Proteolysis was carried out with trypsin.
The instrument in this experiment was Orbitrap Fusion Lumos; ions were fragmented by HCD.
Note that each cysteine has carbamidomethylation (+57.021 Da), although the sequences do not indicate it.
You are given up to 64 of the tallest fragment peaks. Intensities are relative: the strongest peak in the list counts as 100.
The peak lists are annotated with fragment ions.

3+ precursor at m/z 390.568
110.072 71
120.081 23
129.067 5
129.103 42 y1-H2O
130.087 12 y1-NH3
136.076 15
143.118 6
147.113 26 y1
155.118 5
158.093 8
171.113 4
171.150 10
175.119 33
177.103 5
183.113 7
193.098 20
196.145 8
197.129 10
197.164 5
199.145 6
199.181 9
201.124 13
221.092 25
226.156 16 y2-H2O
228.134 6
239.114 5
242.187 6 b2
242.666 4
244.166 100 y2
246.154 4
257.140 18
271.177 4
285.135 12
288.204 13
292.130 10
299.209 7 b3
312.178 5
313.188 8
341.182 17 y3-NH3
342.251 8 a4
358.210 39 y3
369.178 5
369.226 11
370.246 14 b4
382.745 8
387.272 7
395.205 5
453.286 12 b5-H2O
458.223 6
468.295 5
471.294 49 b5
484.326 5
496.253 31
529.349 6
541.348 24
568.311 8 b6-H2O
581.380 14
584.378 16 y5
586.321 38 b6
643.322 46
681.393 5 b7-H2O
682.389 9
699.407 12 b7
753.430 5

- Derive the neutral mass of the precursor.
  Neutral mass: 1168.682 Da; formula: (m/z − 1.00728) × 3.

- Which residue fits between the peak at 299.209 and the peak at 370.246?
  The step is 71.037; alanine (A) has residue mass 71.037 and matches it.

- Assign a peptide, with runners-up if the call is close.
    KLGATDLINPK, 0.99

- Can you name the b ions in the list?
  b2, b3, b4, b5, b6 and b7.

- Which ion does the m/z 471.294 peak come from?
  m/z 471.294 corresponds to b5, i.e. the first 5 residues (KLGAT), charge 1+.